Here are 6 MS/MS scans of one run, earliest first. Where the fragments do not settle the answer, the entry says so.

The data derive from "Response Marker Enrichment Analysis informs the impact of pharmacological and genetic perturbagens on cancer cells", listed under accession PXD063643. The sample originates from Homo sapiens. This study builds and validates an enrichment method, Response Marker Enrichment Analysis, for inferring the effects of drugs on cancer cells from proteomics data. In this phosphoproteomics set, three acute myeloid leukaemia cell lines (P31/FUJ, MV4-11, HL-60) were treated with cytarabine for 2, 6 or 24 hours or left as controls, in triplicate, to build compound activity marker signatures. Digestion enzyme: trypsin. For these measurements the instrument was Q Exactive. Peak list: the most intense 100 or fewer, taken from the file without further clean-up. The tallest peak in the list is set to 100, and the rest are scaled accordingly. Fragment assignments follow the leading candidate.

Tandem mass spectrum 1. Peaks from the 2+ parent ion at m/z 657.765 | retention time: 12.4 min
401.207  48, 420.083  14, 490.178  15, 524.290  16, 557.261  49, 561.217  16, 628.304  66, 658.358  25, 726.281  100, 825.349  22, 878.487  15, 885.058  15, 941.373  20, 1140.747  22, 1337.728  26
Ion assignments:
y3 +PER 401.21
y6 +ASS(ph) 726.28
y7 +V 825.35
b5 490.18
y5-H3PO4 557.26
y6-H3PO4 628.30
Best match: ASSEDVASS(ph)PER [probable]; or ASSEDVAS(ph)SPER [unlikely]
Too few site-determining ions to place the modification firmly.
Explained intensity: 64%
Source protein: Leucine-rich melanocyte differentiation-associated protein (LRMDA, Q9H2I8)
Neutral mass: 1313.515 Da

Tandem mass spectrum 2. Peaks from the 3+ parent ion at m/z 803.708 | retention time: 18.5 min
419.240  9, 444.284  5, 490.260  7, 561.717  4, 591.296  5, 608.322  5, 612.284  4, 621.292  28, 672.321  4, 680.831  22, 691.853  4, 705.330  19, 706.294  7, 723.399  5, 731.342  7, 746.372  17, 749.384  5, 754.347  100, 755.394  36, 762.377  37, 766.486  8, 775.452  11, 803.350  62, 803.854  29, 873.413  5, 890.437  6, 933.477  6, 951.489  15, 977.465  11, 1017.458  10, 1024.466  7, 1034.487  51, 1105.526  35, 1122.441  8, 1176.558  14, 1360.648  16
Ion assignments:
y5 490.26
y8 +GNT 762.38
y9 +Q 890.44
y10 +S 977.47
y11 +G 1034.49
y12 +A 1105.53
y13 +A 1176.56
y15 +PS 1360.65
y15^2+ 680.83
y16^2+ +T 731.34
b7 706.29
y9-NH3 873.41
y11-NH3 1017.46
y15-NH3^2+ 672.32
b7-H3PO4 608.32
b10-H3PO4 951.49
Best match: GQKS(ph)PGALETPSAAGSQGNTASQGK [probable]
Explained intensity: 41%
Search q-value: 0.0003
Source protein: PALM2-AKAP2 fusion protein (PALM2AKAP2, Q9Y2D5)
Neutral mass: 2408.102 Da

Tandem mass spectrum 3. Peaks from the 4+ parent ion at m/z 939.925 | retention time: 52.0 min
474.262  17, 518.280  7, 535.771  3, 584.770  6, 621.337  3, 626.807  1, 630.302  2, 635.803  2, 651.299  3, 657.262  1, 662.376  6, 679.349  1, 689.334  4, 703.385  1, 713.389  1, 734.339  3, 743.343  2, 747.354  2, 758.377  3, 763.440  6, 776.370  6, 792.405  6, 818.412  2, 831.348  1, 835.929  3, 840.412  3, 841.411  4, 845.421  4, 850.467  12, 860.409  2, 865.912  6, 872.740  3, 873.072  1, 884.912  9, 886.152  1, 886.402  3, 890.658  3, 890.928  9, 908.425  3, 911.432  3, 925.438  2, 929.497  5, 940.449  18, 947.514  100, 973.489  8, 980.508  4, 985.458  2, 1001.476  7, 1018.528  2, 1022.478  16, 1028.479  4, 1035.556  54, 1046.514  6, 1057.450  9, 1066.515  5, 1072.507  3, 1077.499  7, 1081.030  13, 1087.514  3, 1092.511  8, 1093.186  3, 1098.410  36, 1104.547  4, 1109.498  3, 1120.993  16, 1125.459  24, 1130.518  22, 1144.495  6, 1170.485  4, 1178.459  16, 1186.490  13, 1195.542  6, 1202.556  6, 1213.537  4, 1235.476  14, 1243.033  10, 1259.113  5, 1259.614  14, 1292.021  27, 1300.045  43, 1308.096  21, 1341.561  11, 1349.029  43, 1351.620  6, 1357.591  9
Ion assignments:
y6 662.38
y7 +T 763.44
y8 +S 850.47
y9 +P 947.51
y9^2+ 474.26
b7 860.41
b19^2+ 1170.49
b21^2+ +NE 1292.02
b22^2+ +N 1349.03
y9-H2O 929.50
y18-H2O^2+ 1001.48
y22-H3PO4^2+ 1202.56
b21-H3PO4^2+ 1243.03
b22-H3PO4^2+ 1300.05
Best match: NLLEENFEEHSMS(ph)PEREMGNENIPSTVSTISR [likely]; or NLLEENFEEHS(ph)MSPEREMGNENIPSTVSTISR [unlikely]
Too few site-determining ions to place the modification firmly.
Source protein: Breast cancer type 1 susceptibility protein (BRCA1, P38398)
Neutral mass: 3755.671 Da

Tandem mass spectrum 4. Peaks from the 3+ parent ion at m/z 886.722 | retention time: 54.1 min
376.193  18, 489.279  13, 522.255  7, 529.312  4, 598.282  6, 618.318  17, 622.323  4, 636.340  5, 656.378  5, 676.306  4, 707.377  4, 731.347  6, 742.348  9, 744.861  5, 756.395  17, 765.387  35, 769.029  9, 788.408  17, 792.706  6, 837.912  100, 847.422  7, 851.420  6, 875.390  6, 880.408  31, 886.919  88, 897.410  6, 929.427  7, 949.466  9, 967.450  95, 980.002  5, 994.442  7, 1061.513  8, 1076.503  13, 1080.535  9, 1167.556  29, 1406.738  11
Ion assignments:
y3 +SNR 376.19
y4 +I 489.28
y5 +E 618.32
y6 +F 765.39
y7 +D 880.41
y8 +S 967.45
y9 +L 1080.54
y10 +S 1167.56
b7 636.34
b9 +SQ 851.42
int PGDLSQ 598.28
Best match: GPVPGDLSQTS(ph)EDQSLSDFEISNR [possible]; or GPVPGDLSQT(ph)SEDQSLSDFEISNR [unlikely]; or GPVPGDLS(ph)QTSEDQSLSDFEISNR [unlikely]
Too few site-determining ions to place the modification firmly.
Source protein: Sorting nexin-29 (SNX29, Q8TEQ0)
Neutral mass: 2657.144 Da

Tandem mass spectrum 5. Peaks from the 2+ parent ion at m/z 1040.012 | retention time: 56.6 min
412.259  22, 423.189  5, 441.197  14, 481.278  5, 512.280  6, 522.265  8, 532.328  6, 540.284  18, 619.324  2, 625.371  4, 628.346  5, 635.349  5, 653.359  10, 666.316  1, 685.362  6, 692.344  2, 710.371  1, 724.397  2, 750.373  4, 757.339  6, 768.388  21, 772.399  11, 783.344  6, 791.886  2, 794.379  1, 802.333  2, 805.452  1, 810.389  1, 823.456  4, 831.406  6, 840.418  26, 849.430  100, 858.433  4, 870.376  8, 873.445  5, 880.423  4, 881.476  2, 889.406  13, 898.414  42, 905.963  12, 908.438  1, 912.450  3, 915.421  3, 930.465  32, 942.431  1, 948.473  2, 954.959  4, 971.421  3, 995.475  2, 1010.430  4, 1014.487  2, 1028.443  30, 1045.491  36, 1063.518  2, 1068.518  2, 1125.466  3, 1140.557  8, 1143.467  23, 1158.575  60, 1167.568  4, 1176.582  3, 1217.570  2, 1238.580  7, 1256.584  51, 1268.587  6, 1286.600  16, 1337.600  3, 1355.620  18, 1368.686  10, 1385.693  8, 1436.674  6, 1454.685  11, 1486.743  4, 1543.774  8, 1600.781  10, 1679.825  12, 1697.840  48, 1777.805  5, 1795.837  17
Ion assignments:
y4 412.26
y7 +GFS(ph) 783.34
y8 +S 870.38
y9 +T 971.42
y10 +G 1028.44
y11 +D 1143.47
y13 +VL 1355.62
y18 1795.84
y18^2+ 898.41
y19^2+ +L 954.96
b8 724.40
b9 +V 823.46
y5-H3PO4 481.28
y6-H3PO4 628.35
y7-H3PO4 685.36
y8-H3PO4 772.40
y9-H3PO4 873.45
y10-H3PO4 930.47
y10-H2O 1010.43
y11-H3PO4 1045.49
y11-H2O 1125.47
y12-H3PO4 1158.58
y13-H2O 1337.60
y14-H3PO4 1385.69
y15-H3PO4 1486.74
y16-H3PO4 1543.77
y17-H3PO4 1600.78
y18-H3PO4 1697.84
y18-H2O 1777.81
y18-H3PO4^2+ 849.43
y18-H2O^2+ 889.41
y19-H3PO4^2+ 905.96
b9-H2O 805.45
Best match: GLLPGGTQVLDGTSGFS(ph)PAPK [confident]
Explained intensity: 64%
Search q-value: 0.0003
Source protein: Cyclin-L2 (CCNL2, Q96S94)
Neutral mass: 2078.009 Da

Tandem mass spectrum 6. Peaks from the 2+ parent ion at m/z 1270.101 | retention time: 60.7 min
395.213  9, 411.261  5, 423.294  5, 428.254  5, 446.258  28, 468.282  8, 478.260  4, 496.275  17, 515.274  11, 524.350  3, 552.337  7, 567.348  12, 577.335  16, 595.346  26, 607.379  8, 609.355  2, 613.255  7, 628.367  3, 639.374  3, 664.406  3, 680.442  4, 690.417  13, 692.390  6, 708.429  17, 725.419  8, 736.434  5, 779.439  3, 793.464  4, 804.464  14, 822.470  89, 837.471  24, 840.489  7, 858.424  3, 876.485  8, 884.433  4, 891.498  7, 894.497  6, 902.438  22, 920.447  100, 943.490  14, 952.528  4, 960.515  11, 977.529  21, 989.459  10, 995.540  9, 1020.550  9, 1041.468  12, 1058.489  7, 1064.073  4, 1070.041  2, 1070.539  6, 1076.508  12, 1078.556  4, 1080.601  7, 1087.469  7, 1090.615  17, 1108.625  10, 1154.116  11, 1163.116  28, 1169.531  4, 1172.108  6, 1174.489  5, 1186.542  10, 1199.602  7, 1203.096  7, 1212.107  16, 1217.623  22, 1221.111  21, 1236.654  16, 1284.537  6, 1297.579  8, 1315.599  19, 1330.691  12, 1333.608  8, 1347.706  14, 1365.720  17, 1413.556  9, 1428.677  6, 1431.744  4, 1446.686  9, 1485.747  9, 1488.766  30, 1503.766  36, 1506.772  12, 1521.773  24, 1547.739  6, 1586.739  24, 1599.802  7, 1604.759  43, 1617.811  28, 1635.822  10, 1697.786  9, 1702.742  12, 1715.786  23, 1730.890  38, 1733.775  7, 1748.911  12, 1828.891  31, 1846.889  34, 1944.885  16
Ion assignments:
y4 446.26
y5 +S(ph) 613.26
y8 +PPL 920.45
y9 +S(ph) 1087.47
y10 +S 1174.49
y15 1702.74
y17 +LE 1944.89
b5 496.28
b6 +V 595.35
b7 +L 708.43
b8 +E 837.47
b9 +G 894.50
b10 +T 995.54
b11 +I 1108.63
b13 +EQ 1365.72
y4-H2O 428.25
y5-H3PO4 515.27
y6-H3PO4 628.37
y7-H3PO4 725.42
y8-H3PO4 822.47
y8-H2O 902.44
y9-H3PO4 989.46
y10-H3PO4 1076.51
y11-H2O 1284.54
y12-H3PO4 1333.61
y12-H2O 1413.56
y13-H3PO4 1446.69
y14-H3PO4 1547.74
y15-H3PO4 1604.76
y16-H3PO4 1733.78
y17-H3PO4 1846.89
y20-H3PO4^2+ 1078.56
b5-H2O 478.26
b6-H2O 577.34
b7-H2O 690.42
b9-H2O 876.49
b10-H2O 977.53
b11-H2O 1090.62
b13-H2O 1347.71
b15-H3PO4 1521.77
a5 468.28
a6 567.35
precursor-H3PO4^2+ 1221.11
int PLVL 423.29
int PLVLE 552.34
int PSPLVL 607.38
Best match: TPSPLVLEGTIEQSS(ph)PPLS(ph)PTTK [probable]
Explained intensity: 56%
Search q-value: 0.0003
Source protein: Lymphocyte-specific protein 1 (LSP1, P33241)
Neutral mass: 2538.187 Da